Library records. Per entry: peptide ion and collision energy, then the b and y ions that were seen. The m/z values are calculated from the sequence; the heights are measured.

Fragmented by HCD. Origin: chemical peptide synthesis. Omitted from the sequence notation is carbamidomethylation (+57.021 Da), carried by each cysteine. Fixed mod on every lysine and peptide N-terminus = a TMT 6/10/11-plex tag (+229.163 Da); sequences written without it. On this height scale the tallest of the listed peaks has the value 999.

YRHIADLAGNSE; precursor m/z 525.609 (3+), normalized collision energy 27
148.060 <160>(y1) 235.092 <160>(y2) 435.761 <10>(b5²⁺) 493.274 <220>(b6²⁺) 549.817 <220>(b7²⁺)
585.335 <480>(b8²⁺) 613.846 <490>(b9²⁺) 670.867 <999>(b10²⁺) 714.383 <340>(b11²⁺)

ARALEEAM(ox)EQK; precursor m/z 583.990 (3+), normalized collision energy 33
229.158 <80>(b2²⁺) 252.671 <60>(y2²⁺) 321.218 <100>(b4²⁺) 376.276 <999>(y1) 385.740 <450>(b5²⁺)
390.710 <200>(y4²⁺) 426.228 <70>(y5²⁺) 450.261 <759>(b6²⁺) 485.780 <659>(b7²⁺) 504.334 <939>(y2)
559.297 <779>(b8²⁺) 623.819 <589>(b9²⁺) 633.377 <899>(y3) 687.848 <260>(b10²⁺) 770.472 <70>(b5)
780.412 <140>(y4) 851.449 <150>(y5) 899.515 <210>(b6) 970.552 <150>(b7)

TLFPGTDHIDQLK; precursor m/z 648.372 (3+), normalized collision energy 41
331.218 <310>(b1) 376.276 <609>(y1) 444.302 <629>(b2) 489.360 <280>(y2) 491.798 <30>(y6²⁺)
549.793 <170>(b8²⁺) 591.370 <999>(b3) 606.335 <20>(b9²⁺) 617.418 <340>(y3) 663.848 <90>(b10²⁺)
676.872 <40>(y10²⁺) 727.878 <20>(b11²⁺) 732.445 <539>(y4) 745.445 <120>(b5) 845.529 <190>(y5)
961.519 <729>(b7) 982.588 <30>(y6) 1098.578 <30>(b8) 1352.737 <20>(y10)

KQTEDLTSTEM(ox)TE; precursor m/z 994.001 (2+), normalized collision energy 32
148.060 <40>(y1) 249.108 <120>(y2) 396.144 <130>(y3) 525.186 <20>(y4) 587.348 <200>(b6²⁺)
587.428 <100>(b1) 626.234 <30>(y5) 637.871 <370>(b7²⁺) 681.387 <250>(b8²⁺) 713.266 <20>(y6)
715.487 <60>(b2) 731.911 <280>(b9²⁺) 796.433 <999>(b10²⁺) 816.534 <30>(b3) 869.950 <320>(b11²⁺)
920.474 <100>(b12²⁺) 945.577 <90>(b4) 1060.604 <300>(b5) 1173.688 <130>(b6) 1274.736 <150>(b7)
1361.768 <60>(b8) 1462.815 <30>(b9) 1591.858 <40>(b10)

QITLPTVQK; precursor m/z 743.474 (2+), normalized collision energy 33
358.229 <599>(b1) 376.276 <240>(y1) 401.255 <20>(y5²⁺) 471.313 <370>(b2) 504.334 <220>(y2)
572.361 <480>(b3) 603.403 <80>(y3) 685.445 <639>(b4) 704.450 <50>(y4) 782.497 <10>(b5)
801.503 <999>(y5) 883.545 <40>(b6) 914.587 <140>(y6) 982.613 <50>(b7) 1015.635 <220>(y7)
1110.672 <40>(b8) 1128.719 <170>(y8)

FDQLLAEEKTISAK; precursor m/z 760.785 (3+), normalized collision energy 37
376.276 <380>(y1) 377.239 <280>(b1) 447.313 <260>(y2) 492.266 <999>(b2) 534.345 <589>(y3)
553.371 <320>(y6²⁺) 617.892 <440>(y7²⁺) 620.324 <440>(b3) 647.429 <260>(y4) 682.414 <190>(y8²⁺)
717.932 <420>(y9²⁺) 733.408 <500>(b4) 748.477 <430>(y5) 766.940 <350>(b9²⁺) 774.474 <330>(y10²⁺)
817.464 <390>(b10²⁺) 831.016 <210>(y11²⁺) 846.492 <460>(b5) 874.006 <210>(b11²⁺) 895.045 <450>(y12²⁺)
917.529 <370>(b6) 952.559 <250>(y13²⁺) 953.040 <290>(b13²⁺) 1046.572 <210>(b7) 1175.615 <130>(b8)
1363.820 <120>(y8) 1434.857 <90>(y9)

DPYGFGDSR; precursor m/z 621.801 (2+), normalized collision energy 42
175.119 <210>(y1) 262.151 <999>(y2) 345.197 <709>(b1) 434.199 <20>(y4) 442.250 <80>(b2)
581.268 <20>(y5) 605.313 <70>(b3) 638.289 <80>(y6) 662.335 <160>(b4) 801.353 <40>(y7)
809.403 <30>(b5) 866.425 <20>(b6) 898.405 <460>(y8) 981.452 <80>(b7)

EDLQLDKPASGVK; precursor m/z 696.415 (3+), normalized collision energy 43
359.213 <280>(b1) 376.276 <480>(y1) 474.240 <999>(b2) 475.344 <90>(y2) 532.366 <180>(y3)
572.876 <500>(y7²⁺) 587.324 <250>(b3) 619.398 <260>(y4) 650.879 <110>(b7²⁺) 686.932 <40>(y9²⁺)
690.435 <140>(y5) 699.406 <30>(b8²⁺) 715.382 <360>(b4) 734.924 <20>(b9²⁺) 750.961 <20>(y10²⁺)
778.440 <20>(b10²⁺) 787.488 <579>(y6) 806.951 <40>(b11²⁺) 807.503 <50>(y11²⁺) 828.466 <90>(b5)
856.485 <20>(b12²⁺) 865.017 <20>(y12²⁺) 943.493 <490>(b6) 1259.772 <20>(y8) 1555.873 <10>(b10)

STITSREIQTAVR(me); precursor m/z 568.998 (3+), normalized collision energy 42
189.135 <999>(y1) 288.203 <60>(y2) 317.202 <110>(b1) 359.240 <110>(y3) 418.250 <330>(b2)
438.261 <80>(b6²⁺) 460.288 <180>(y4) 493.791 <50>(y8²⁺) 502.782 <60>(b7²⁺) 531.334 <270>(b3)
537.307 <120>(y9²⁺) 559.324 <90>(b8²⁺) 587.831 <100>(y10²⁺) 588.346 <250>(y5) 623.354 <110>(b9²⁺)
632.382 <150>(b4) 644.373 <70>(y11²⁺) 673.878 <140>(b10²⁺) 694.896 <70>(y12²⁺) 701.430 <160>(y6)
709.396 <80>(b11²⁺) 719.414 <50>(b5) 758.930 <30>(b12²⁺) 830.473 <110>(y7)

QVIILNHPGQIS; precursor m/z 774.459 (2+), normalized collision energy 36
106.050 <20>(y1) 110.071 <320>(H immonium) 219.134 <30>(y2) 347.193 <10>(y3) 358.229 <280>(b1)
404.214 <10>(y4) 457.297 <420>(b2) 501.267 <360>(y5) 524.329 <180>(b7²⁺) 570.381 <709>(b3)
572.856 <30>(b8²⁺) 601.366 <200>(b9²⁺) 638.326 <50>(y6) 665.396 <350>(b10²⁺) 683.465 <749>(b4)
721.938 <70>(b11²⁺) 752.369 <30>(y7) 796.549 <639>(b5) 910.592 <999>(b6) 978.537 <20>(y9)
1047.651 <260>(b7) 1091.621 <20>(y10) 1190.689 <10>(y11)

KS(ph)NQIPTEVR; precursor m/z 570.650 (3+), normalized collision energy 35
175.119 <490>(y1) 274.187 <999>(y2) 294.218 <170>(b1²⁺) 301.169 <40>(y5²⁺) 377.717 <180>(b2²⁺)
403.230 <30>(y3) 434.738 <80>(b3²⁺) 498.768 <400>(b4²⁺) 555.310 <599>(b5²⁺) 587.428 <30>(b1)
601.330 <779>(y5) 654.360 <30>(b7²⁺) 714.414 <190>(y6) 718.881 <210>(b8²⁺) 768.415 <90>(b9²⁺)
842.473 <110>(y7) 956.516 <170>(y8) 1109.612 <30>(b5)

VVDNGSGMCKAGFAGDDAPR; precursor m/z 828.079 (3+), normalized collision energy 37
175.119 <260>(y1) 272.172 <180>(y2) 329.239 <340>(b1) 343.209 <999>(y3) 428.307 <140>(b2)
458.236 <420>(y4) 543.334 <350>(b3) 573.263 <10>(y5) 630.284 <40>(y6) 657.377 <50>(b4)
667.357 <20>(y11²⁺) 701.321 <50>(y7) 714.398 <30>(b5) 747.372 <40>(y12²⁺) 753.894 <90>(b10²⁺)
789.413 <50>(b11²⁺) 801.430 <30>(b6) 812.892 <10>(y13²⁺) 817.923 <70>(b12²⁺) 841.403 <30>(y14²⁺)
848.390 <20>(y8) 858.452 <50>(b7) 884.919 <10>(y15²⁺) 891.458 <50>(b13²⁺) 905.411 <90>(y9)
913.430 <30>(y16²⁺) 926.976 <30>(b14²⁺) 970.451 <110>(y17²⁺) 976.448 <60>(y10) 989.492 <30>(b8)
1013.000 <120>(b16²⁺) 1027.965 <30>(y18²⁺) 1070.514 <170>(b17²⁺) 1077.499 <60>(y19²⁺) 1106.032 <20>(b18²⁺)
1149.523 <10>(b9) 1154.559 <30>(b19²⁺)